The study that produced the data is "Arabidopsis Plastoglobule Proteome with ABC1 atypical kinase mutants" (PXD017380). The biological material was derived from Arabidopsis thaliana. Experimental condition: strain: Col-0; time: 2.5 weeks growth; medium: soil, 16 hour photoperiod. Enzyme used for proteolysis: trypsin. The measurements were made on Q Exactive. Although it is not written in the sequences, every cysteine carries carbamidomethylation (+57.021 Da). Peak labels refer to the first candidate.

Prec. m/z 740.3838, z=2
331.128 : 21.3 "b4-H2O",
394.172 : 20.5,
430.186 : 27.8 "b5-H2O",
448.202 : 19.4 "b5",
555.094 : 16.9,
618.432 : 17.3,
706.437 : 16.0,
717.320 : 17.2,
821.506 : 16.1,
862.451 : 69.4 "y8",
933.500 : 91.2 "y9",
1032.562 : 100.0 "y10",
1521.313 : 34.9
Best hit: SSSSVVAGTDSIEIK [0.60] or something unlisted [0.40]